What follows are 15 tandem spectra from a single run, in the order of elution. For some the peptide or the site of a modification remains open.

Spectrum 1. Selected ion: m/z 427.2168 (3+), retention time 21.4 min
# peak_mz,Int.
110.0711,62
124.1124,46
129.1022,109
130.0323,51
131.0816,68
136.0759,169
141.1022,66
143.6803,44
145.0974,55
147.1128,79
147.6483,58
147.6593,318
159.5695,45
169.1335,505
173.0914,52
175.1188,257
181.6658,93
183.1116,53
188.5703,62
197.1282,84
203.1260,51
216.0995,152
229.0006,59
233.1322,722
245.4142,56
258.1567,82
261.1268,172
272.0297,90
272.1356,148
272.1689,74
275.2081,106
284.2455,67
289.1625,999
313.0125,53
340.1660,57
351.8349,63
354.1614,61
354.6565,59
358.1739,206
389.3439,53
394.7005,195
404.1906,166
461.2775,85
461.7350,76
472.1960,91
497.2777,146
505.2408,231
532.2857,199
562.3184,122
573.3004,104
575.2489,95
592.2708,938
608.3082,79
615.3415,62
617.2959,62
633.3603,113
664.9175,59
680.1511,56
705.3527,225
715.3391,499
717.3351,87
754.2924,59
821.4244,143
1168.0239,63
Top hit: ASQATGMATADKK [high]
Peak assignments: 147.1128 is y1 +K, 275.2081 is y2 +K, 461.2775 is y4 +AD, 562.3184 is y5 +T, 633.3603 is y6 +A, 821.4244 is y8 +GM, 461.7350 is y9²⁺ +T, 358.1739 is b4, 129.1022 is y1-H2O, 615.3415 is y6-H2O, 340.1660 is b4-H2O, 131.0816 is a2
Probably mixed in: M(+15.99)LSTDNR, 2+, precursor 426.70. Ions: 175.1188 is y1, 261.1268 is b2, 289.1625 is y2, 404.1906 is y3, 505.2408 is y4, 592.2708 is y5, 705.3527 is y6

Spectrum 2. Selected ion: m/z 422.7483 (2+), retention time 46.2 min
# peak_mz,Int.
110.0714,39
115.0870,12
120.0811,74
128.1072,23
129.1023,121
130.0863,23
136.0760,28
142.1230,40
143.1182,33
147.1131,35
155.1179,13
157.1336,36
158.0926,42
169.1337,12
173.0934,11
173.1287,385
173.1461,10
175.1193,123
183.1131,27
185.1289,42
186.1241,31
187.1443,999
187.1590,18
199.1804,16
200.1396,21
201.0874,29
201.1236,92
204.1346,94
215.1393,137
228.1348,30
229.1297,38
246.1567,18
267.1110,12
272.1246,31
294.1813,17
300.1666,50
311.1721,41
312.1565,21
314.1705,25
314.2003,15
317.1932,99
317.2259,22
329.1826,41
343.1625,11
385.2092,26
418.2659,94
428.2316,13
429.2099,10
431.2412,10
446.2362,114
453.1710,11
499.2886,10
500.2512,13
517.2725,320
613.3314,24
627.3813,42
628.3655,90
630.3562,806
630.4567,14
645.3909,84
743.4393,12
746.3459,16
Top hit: TILAEAAR [very high]
Peak assignments: 175.1193 is y1 +R, 246.1567 is y2 +A, 317.1932 is y3 +A, 446.2362 is y4 +E, 517.2725 is y5 +A, 630.3562 is y6 +L, 743.4393 is y7 +I, 215.1393 is b2 +TI, 158.0926 is y1-NH3, 229.1297 is y2-NH3, 300.1666 is y3-NH3, 429.2099 is y4-NH3, 500.2512 is y5-NH3, 613.3314 is y6-NH3, 187.1443 is a2, 157.1336 is internal LA-CO, 173.0934 is internal AE-CO, 185.1289 is internal LA, 201.0874 is internal AE, 272.1246 is internal AEA, 314.1705 is internal LAE, 343.1625 is internal AEAA, 385.2092 is internal LAEA

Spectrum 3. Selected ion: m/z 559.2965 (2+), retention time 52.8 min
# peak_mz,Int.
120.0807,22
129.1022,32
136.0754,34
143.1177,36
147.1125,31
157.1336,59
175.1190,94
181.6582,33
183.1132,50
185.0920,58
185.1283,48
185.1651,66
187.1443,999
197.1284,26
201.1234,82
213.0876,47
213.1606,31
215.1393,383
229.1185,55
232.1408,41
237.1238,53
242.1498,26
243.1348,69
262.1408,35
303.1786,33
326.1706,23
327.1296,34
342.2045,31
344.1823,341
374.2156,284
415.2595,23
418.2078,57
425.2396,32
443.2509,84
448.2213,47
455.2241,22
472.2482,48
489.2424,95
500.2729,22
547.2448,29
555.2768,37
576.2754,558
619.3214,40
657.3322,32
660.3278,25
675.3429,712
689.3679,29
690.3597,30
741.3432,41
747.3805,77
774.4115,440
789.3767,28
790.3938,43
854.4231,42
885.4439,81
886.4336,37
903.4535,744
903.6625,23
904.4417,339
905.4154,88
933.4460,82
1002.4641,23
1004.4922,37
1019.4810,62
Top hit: TLEVVSDAAGR [very high]
Peak assignments: 175.1190 is y1 +R, 232.1408 is y2 +G, 303.1786 is y3 +A, 374.2156 is y4 +A, 489.2424 is y5 +D, 576.2754 is y6 +S, 675.3429 is y7 +V, 774.4115 is y8 +V, 903.4535 is y9 +E, 215.1393 is b2 +TL, 344.1823 is b3 +E, 443.2509 is b4 +V, 657.3322 is y7-H2O, 885.4439 is y9-H2O, 886.4336 is y9-NH3, 197.1284 is b2-H2O, 326.1706 is b3-H2O, 425.2396 is b4-H2O, 187.1443 is a2, 201.1234 is internal EV-CO, 229.1185 is internal EV, 243.1348 is internal LE, 342.2045 is internal LEV
Probably mixed in: PDNTIQWDK, 2+, precursor 558.77. Ions: 147.1125 is y1, 213.0876 is b2, 262.1408 is y2, 327.1296 is b3, 448.2213 is y3, 689.3679 is y5, 1019.4810 is y8

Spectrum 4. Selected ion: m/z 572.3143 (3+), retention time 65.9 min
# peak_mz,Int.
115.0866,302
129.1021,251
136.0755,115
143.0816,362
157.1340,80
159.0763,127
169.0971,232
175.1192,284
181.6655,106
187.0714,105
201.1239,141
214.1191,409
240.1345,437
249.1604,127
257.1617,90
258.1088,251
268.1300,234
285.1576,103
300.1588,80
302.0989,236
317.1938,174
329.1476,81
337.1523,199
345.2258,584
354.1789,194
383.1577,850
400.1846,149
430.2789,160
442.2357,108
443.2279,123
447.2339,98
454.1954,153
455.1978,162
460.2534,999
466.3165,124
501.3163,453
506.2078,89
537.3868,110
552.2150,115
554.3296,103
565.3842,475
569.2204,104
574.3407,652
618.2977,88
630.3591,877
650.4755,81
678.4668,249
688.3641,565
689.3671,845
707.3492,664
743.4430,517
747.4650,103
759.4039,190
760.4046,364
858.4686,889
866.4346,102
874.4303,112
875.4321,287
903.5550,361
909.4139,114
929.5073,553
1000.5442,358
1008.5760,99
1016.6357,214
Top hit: RPVLVIQSDPYNASR [high]
Peak assignments: 175.1192 is y1 +R, 447.2339 is y4 +NAS, 707.3492 is y6 +PY, 354.1789 is y6²⁺, 909.4139 is y8 +SD, 466.3165 is b4, 565.3842 is b5 +V, 678.4668 is b6 +I, 1008.5760 is b9 +QSD, 537.3868 is a5, 650.4755 is a6, 136.0755 is imm(Y)
Probably mixed in: AAAADIEAIAAR, 2+, precursor 571.81. Ions: 143.0816 is b2, 214.1191 is b3, 285.1576 is b4, 317.1938 is y3, 400.1846 is b5, 430.2789 is y4, 501.3163 is y5, 630.3591 is y6, 743.4430 is y7, 858.4686 is y8, 929.5073 is y9, 1000.5442 is y10

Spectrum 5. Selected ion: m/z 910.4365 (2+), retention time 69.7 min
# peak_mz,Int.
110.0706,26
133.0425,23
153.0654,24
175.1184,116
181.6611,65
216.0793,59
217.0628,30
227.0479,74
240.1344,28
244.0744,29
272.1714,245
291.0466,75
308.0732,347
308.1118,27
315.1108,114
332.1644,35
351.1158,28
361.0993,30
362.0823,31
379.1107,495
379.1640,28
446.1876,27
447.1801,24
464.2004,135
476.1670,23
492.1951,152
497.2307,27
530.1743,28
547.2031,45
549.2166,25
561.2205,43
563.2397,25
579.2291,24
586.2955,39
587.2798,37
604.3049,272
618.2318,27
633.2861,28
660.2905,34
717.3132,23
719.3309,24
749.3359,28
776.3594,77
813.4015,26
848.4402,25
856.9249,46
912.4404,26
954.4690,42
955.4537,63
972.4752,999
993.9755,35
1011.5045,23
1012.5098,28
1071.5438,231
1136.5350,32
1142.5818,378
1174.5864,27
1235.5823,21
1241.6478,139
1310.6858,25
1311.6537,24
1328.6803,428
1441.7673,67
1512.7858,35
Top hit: C(+57.02)M(+15.99)AISVAVPVGDQTAER [very high]
Peak assignments: 175.1184 is y1 +R, 604.3049 is y5, 719.3309 is y6 +D, 776.3594 is y7 +G, 972.4752 is y9 +PV, 1071.5438 is y10 +V, 1142.5818 is y11 +A, 1241.6478 is y12 +V, 1328.6803 is y13 +S, 1441.7673 is y14 +I, 308.0732 is b2 +C(+57.02)M(+15.99), 379.1107 is b3 +A, 492.1951 is b4 +I, 579.2291 is b5 +S, 749.3359 is b7 +VA, 586.2955 is y5-H2O, 587.2798 is y5-NH3, 954.4690 is y9-H2O, 955.4537 is y9-NH3, 1311.6537 is y13-NH3, 244.0744 is b2-CH4SO, 315.1108 is b3-CH4SO, 361.0993 is b3-H2O, 561.2205 is b5-H2O, 660.2905 is b6-H2O, 133.0425 is a1, 351.1158 is a3, 464.2004 is a4, 332.1644 is internal M(+15.99)AI

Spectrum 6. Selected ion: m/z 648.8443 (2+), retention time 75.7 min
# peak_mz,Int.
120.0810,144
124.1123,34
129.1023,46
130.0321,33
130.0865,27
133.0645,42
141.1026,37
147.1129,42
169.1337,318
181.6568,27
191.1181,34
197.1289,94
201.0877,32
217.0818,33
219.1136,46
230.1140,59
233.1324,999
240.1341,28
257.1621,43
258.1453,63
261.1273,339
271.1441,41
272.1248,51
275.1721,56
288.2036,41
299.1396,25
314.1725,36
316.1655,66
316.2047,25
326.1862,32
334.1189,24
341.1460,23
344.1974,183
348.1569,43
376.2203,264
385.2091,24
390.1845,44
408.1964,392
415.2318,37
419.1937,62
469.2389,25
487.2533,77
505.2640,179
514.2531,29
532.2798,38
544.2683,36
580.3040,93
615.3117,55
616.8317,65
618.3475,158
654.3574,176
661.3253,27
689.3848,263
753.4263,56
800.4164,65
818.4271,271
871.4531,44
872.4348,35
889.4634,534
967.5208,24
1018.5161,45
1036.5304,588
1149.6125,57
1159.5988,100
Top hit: SELDVVPPGDLR [high]
Peak assignments: 288.2036 is y2 +LR, 654.3574 is y6, 753.4263 is y7 +V, 967.5208 is y9 +DV, 217.0818 is b2 +SE
Probably mixed in: M(+15.99)LFAEALETQK, 2+, precursor 648.83. Ions: 147.1129 is y1, 261.1273 is b2, 275.1721 is y2, 376.2203 is y3, 408.1964 is b3, 505.2640 is y4, 618.3475 is y5, 689.3848 is y6, 818.4271 is y7, 889.4634 is y8, 1036.5304 is y9, 1149.6125 is y10

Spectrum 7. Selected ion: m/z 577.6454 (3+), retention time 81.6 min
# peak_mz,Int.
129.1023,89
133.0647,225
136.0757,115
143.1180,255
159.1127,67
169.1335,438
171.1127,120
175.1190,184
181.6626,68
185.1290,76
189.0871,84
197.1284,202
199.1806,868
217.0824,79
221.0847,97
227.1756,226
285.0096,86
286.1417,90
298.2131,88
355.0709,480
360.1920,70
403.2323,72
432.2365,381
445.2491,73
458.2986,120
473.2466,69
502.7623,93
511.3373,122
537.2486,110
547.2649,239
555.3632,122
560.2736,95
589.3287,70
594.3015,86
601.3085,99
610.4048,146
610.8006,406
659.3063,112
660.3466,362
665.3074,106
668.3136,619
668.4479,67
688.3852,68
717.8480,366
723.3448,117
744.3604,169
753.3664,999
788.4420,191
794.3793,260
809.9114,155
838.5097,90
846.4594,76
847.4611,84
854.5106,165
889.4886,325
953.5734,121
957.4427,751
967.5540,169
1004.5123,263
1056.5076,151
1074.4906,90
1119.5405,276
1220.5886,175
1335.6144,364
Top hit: RGALLVLDEVQTGM(+15.99)GR [high]
Peak assignments: 175.1190 is y1 +R, 537.2486 is y5, 665.3074 is y6 +Q, 1220.5886 is y11, 610.8006 is y11²⁺, 511.3373 is b5, 610.4048 is b6 +V, 838.5097 is b8 +LD, 967.5540 is b9 +E, 473.2466 is y5-CH4SO, 601.3085 is y6-CH4SO, 589.3287 is b11-NH3²⁺
Probably mixed in: IIAVDTDDTKLDWAR, 3+, precursor 577.97. Ions: 227.1756 is b2, 298.2131 is b3, 432.2365 is y3, 547.2649 is y4, 660.3466 is y5, 788.4420 is y6, 889.4886 is y7, 1004.5123 is y8, 1119.5405 is y9, 1335.6144 is y11

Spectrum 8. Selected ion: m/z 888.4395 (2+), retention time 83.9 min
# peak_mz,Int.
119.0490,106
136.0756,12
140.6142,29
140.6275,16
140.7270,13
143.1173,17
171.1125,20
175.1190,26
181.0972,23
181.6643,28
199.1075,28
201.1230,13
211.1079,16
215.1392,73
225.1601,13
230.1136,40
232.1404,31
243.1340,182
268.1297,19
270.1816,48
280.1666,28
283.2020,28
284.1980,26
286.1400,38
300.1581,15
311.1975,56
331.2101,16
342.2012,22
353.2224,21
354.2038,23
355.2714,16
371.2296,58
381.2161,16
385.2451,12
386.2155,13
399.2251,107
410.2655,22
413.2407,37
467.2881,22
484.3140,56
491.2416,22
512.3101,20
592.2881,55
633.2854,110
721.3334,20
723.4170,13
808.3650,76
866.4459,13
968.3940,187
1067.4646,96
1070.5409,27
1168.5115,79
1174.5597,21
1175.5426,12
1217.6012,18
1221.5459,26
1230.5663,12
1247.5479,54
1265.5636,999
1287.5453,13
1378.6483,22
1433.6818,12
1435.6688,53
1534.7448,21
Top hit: TQLSEFGFSAVAEHPR [high]
Peak assignments: 175.1190 is y1 +R, 866.4459 is y8, 1070.5409 is y10 +GF, 1217.6012 is y11 +F, 1433.6818 is y13 +SE, 230.1136 is b2 +TQ, 592.2881 is y5-NH3
Probably mixed in: IEVGLPTVC(+57.02)SETC(+57.02)VGR, 2+, precursor 888.94. Ions: 232.1404 is y2, 243.1340 is b2, 331.2101 is y3, 342.2012 is b3, 399.2251 is b4, 491.2416 is y4, 512.3101 is b5, 721.3334 is y6, 808.3650 is y7, 968.3940 is y8, 1067.4646 is y9, 1168.5115 is y10, 1265.5636 is y11, 1378.6483 is y12, 1435.6688 is y13, 1534.7448 is y14

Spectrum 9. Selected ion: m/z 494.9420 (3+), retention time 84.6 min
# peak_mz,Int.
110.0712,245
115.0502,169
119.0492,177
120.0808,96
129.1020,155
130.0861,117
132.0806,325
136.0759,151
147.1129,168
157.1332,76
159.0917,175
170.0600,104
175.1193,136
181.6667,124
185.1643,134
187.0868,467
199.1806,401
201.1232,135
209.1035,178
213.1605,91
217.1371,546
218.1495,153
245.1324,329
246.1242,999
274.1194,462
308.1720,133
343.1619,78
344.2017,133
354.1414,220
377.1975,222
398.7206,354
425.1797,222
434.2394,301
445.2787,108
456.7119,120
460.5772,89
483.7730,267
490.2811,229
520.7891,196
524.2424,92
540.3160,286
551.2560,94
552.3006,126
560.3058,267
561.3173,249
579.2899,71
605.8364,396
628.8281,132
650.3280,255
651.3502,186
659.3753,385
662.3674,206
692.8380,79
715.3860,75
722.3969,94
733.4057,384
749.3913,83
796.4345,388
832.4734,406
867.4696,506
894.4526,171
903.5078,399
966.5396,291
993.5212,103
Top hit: LISEHAVATALAMR [very high]
Peak assignments: 175.1193 is y1 +R, 377.1975 is y3 +AM, 490.2811 is y4 +L, 561.3173 is y5 +A, 662.3674 is y6 +T, 733.4057 is y7 +A, 832.4734 is y8 +V, 903.5078 is y9 +A, 520.7891 is y10²⁺ +H, 628.8281 is y12²⁺ +SE, 651.3502 is b6, 715.3860 is y7-H2O, 199.1806 is a2, 308.1720 is internal HAV, 354.1414 is internal SEH, 425.1797 is internal SEHA, 110.0712 is imm(H)
Probably mixed in: SWMLVAHVDQVAK, 3+, precursor 495.26. Ions: 147.1129 is y1, 218.1495 is y2, 274.1194 is b2, 445.2787 is y4, 560.3058 is y5, 659.3753 is y6, 796.4345 is y7, 867.4696 is y8, 966.5396 is y9

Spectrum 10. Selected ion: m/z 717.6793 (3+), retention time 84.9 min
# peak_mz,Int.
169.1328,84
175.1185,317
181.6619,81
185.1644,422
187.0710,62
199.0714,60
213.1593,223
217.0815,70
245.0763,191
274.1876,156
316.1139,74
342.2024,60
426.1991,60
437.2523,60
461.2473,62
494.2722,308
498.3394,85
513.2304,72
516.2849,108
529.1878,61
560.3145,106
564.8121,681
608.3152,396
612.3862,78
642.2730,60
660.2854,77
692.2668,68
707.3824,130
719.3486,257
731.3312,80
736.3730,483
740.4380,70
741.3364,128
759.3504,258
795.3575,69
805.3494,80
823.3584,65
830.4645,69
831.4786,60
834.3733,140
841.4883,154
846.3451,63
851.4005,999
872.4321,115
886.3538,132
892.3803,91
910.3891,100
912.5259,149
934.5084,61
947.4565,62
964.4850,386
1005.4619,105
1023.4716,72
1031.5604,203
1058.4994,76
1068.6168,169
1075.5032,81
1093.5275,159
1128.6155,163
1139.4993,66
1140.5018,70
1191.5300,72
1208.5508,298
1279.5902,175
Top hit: IVESGGSELADELDQNGYVR [very high]
Peak assignments: 175.1185 is y1 +R, 274.1876 is y2 +V, 437.2523 is y3 +Y, 494.2722 is y4 +G, 608.3152 is y5 +N, 736.3730 is y6 +Q, 851.4005 is y7 +D, 426.1991 is y7²⁺, 964.4850 is y8 +L, 1093.5275 is y9 +E, 1208.5508 is y10 +D, 1279.5902 is y11 +A, 213.1593 is b2 +IV, 342.2024 is b3 +E, 759.3504 is b8, 872.4321 is b9 +L, 1058.4994 is b11 +AD, 719.3486 is y6-NH3, 834.3733 is y7-NH3, 947.4565 is y8-NH3, 1191.5300 is y10-NH3, 741.3364 is b8-H2O, 185.1644 is a2, 187.0710 is internal AD, 199.0714 is internal ES-H2O, 217.0815 is internal ES, 245.0763 is internal DE, 316.1139 is internal ADE
Probably mixed in: SIPHSGEDSIPPNLFVSAQR, 3+, precursor 717.70. Ions: 461.2473 is y4, 560.3145 is y5, 707.3824 is y6, 823.3584 is b8, 910.3891 is b9, 934.5084 is y8, 1023.4716 is b10, 1031.5604 is y9, 1128.6155 is y10

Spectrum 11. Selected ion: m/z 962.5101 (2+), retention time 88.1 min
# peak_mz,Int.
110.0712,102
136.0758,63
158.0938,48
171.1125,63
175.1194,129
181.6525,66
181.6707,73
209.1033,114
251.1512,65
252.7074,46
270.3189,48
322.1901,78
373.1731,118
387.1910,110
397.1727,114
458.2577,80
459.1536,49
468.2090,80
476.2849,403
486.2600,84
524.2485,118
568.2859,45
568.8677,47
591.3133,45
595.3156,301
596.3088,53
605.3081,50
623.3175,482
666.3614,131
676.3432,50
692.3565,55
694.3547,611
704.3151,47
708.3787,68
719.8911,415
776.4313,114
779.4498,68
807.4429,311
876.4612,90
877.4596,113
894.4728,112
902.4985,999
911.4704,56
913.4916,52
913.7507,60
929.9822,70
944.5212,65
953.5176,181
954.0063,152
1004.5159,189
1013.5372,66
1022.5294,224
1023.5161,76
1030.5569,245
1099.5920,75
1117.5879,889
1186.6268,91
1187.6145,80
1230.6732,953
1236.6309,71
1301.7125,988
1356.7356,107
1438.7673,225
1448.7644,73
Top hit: VASDLHALSQPLTDLSTR [very high]
Peak assignments: 175.1194 is y1 +R, 476.2849 is y4 +LST, 591.3133 is y5 +D, 692.3565 is y6 +T, 902.4985 is y8 +PL, 1030.5569 is y9 +Q, 1117.5879 is y10 +S, 1230.6732 is y11 +L, 1301.7125 is y12 +A, 1438.7673 is y13 +H, 719.8911 is y13²⁺, 776.4313 is y14²⁺ +L, 877.4596 is y16²⁺ +SD, 171.1125 is b2 +VA, 373.1731 is b4 +SD, 486.2600 is b5 +L, 623.3175 is b6 +H, 694.3547 is b7 +A, 807.4429 is b8 +L, 894.4728 is b9 +S, 1022.5294 is b10 +Q, 158.0938 is y1-NH3, 1013.5372 is y9-NH3, 605.3081 is b6-H2O, 676.3432 is b7-H2O, 876.4612 is b9-H2O, 1004.5159 is b10-H2O, 666.3614 is a7, 779.4498 is a8, 953.5176 is p-H2O²⁺, 954.0063 is p-NH3²⁺, 209.1033 is internal HA, 251.1512 is internal LH, 322.1901 is internal LHA, 387.1910 is internal ASDL, 110.0712 is imm(H)

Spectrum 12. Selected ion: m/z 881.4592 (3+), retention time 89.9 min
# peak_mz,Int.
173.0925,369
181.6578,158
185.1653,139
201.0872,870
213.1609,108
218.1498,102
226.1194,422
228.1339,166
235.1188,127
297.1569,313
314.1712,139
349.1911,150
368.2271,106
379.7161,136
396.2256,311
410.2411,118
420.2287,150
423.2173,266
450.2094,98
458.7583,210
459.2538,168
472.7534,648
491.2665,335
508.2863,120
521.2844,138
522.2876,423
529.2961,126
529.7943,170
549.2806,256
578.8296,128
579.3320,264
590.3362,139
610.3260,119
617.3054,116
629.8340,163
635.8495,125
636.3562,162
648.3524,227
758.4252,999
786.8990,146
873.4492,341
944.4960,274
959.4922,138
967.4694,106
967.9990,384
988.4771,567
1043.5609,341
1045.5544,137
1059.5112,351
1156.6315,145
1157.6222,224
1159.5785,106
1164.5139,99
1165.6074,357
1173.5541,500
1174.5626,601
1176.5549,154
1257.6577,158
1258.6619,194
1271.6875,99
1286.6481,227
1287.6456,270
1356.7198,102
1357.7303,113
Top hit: AELPQAVPHSGAVVLNADDPAVAAMAK [very high]
Peak assignments: 218.1498 is y2 +AK, 349.1911 is y3 +M, 420.2287 is y4 +A, 491.2665 is y5 +A, 590.3362 is y6 +V, 758.4252 is y8 +PA, 379.7161 is y8²⁺, 873.4492 is y9 +D, 988.4771 is y10 +D, 1059.5112 is y11 +A, 1173.5541 is y12 +N, 1286.6481 is y13 +L, 201.0872 is b2 +AE, 314.1712 is b3 +L, 610.3260 is b6 +PQA, 1257.6577 is b13, 1356.7198 is b14 +V, 173.0925 is a2, 228.1339 is internal GAV, 297.1569 is internal PQA, 396.2256 is internal PQAV, 410.2411 is internal LPQA, 450.2094 is internal PHSGA, 549.2806 is internal PHSGAV, 1174.5626 is y12 isotope, 1258.6619 is b13 isotope, 1287.6456 is y13 isotope, 1357.7303 is b14 isotope

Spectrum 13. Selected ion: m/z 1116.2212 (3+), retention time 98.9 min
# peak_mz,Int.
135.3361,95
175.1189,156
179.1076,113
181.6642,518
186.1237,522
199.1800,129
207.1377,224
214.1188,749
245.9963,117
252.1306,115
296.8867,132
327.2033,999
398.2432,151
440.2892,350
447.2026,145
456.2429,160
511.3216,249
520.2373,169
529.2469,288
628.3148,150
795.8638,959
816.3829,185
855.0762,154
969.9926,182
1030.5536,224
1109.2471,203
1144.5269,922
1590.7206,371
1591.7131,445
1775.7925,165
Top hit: NVLIAYGAEVVVC(+57.02)PTAVPPHDPASYYSVSDR [high]
Peak assignments: 175.1189 is y1 +R, 1144.5269 is y10, 1590.7206 is y14, 795.8638 is y14²⁺, 214.1188 is b2 +NV, 327.2033 is b3 +L, 440.2892 is b4 +I, 511.3216 is b5 +A, 1030.5536 is b10, 186.1237 is a2, 447.2026 is internal PPHD, 1591.7131 is y14 isotope

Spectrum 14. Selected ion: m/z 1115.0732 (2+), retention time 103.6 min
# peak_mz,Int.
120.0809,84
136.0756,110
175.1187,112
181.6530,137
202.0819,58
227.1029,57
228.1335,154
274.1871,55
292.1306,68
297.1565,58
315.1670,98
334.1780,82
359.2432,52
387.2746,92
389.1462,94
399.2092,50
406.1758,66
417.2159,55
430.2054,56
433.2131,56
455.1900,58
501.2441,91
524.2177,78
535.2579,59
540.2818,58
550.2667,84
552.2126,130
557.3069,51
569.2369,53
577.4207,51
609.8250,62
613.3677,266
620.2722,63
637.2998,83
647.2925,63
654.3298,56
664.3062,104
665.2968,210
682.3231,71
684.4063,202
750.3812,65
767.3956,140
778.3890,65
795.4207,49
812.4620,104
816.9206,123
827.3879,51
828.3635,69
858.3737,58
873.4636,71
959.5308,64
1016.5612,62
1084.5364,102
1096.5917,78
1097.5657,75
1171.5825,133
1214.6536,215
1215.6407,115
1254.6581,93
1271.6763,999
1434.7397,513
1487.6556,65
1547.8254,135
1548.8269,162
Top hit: INSFGYLYGTPGFQAPEIVR [very high]
Peak assignments: 175.1187 is y1 +R, 274.1871 is y2 +V, 387.2746 is y3 +I, 613.3677 is y5 +PE, 684.4063 is y6 +A, 812.4620 is y7 +Q, 959.5308 is y8 +F, 1016.5612 is y9 +G, 557.3069 is y10²⁺ +P, 1214.6536 is y11 +T, 1271.6763 is y12 +G, 1434.7397 is y13 +Y, 1547.8254 is y14 +L, 228.1335 is b2 +IN, 315.1670 is b3 +S, 682.3231 is b6 +FGY, 1096.5917 is y10-NH3, 1254.6581 is y12-NH3, 297.1565 is b3-H2O, 501.2441 is b5-H2O, 664.3062 is b6-H2O, 665.2968 is b6-NH3, 654.3298 is a6, 202.0819 is internal NS, 227.1029 is internal PE, 292.1306 is internal SFG, 334.1780 is internal GYL, 406.1758 is internal NSFG, 455.1900 is internal SFGY, 120.0809 is imm(F), 136.0756 is imm(Y), 1548.8269 is y14 isotope

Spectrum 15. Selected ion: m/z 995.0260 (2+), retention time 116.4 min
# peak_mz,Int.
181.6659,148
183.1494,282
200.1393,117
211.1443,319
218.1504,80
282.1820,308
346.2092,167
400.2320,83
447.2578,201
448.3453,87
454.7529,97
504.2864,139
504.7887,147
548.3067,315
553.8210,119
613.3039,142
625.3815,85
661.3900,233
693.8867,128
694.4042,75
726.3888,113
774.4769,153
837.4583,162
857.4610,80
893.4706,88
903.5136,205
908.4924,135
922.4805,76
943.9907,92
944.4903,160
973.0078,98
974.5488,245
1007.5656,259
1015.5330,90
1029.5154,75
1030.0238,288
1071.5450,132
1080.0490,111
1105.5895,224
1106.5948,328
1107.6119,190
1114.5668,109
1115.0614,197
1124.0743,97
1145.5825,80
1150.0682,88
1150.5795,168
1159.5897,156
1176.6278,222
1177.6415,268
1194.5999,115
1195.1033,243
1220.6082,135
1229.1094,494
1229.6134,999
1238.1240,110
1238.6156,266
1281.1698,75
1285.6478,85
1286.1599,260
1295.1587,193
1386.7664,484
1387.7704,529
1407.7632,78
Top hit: LPQHLLNSAFDDRIHGR [low]
Peak assignments: 211.1443 is b2 +LP, 903.5136 is b8, 974.5488 is b9 +A, 183.1494 is a2

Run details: Sample source (organism): Mycobacterium tuberculosis H37Rv. The sample was digested using trypsin. Instrument for these spectra: Orbitrap Eclipse.